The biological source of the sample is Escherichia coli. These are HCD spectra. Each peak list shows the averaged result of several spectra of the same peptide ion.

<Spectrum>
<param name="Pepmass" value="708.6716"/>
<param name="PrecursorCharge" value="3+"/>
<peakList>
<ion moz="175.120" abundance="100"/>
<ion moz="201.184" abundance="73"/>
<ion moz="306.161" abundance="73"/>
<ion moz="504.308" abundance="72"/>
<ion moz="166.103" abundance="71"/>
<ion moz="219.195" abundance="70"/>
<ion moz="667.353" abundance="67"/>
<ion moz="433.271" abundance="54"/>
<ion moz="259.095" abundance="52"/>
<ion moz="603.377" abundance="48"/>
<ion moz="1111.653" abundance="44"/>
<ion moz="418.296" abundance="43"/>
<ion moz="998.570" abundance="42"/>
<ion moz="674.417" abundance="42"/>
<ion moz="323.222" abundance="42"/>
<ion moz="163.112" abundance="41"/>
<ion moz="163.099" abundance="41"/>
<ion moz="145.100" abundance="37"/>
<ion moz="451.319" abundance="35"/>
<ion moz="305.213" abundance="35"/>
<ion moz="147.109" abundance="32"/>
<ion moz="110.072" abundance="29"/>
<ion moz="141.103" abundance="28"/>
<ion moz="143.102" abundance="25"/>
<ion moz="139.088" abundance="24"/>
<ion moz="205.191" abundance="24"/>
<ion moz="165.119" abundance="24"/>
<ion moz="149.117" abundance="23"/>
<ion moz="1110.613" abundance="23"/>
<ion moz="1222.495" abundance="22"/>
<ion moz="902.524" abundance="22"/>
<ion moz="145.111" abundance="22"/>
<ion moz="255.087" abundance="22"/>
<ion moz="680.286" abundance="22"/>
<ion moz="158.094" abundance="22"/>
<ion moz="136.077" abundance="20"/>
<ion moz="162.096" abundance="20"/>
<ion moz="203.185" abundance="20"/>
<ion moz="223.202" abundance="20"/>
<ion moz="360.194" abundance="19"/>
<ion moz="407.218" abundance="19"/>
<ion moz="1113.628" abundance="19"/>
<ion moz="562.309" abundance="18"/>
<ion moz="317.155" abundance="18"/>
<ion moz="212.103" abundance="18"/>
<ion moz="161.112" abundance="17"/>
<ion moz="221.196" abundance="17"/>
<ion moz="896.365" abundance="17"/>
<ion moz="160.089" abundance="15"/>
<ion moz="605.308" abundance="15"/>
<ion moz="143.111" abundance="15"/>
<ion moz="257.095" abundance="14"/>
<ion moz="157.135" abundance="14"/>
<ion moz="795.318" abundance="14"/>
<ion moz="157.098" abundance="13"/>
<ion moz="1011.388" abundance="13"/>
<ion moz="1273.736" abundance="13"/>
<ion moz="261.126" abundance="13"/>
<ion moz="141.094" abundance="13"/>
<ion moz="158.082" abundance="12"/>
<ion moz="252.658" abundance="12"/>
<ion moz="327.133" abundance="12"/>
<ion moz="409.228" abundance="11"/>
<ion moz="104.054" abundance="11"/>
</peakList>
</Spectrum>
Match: [iTRAQ8plex]-QAVALDPNDTDQMDMR 99%
Mods: an iTRAQ 8-plex tag on the N-terminus; Formula: C79[13C]7H142N25[15N]O32S2; Calculated mass: 2122.9930 Da; Matched intensity: 31%; Cleavages seen: 11 of 15; Order not fixed by the main ion series: L5-D6, P7-N8, Q12-D14
Peaks accounted for: 175.12 (y1); 306.16 (y2); 680.29 (y5); 795.32 (y6); 896.37 (y7); 1011.39 (y8); 1222.50 (y10); 433.27 (b1); 504.31 (b2); 603.38 (b3); 674.42 (b4); 902.52 (b6); 1113.63 (b8); 158.09 (y1-NH3); 327.13 (DPN internal); 104.05 (imm(M)); 305.21 (intact tag)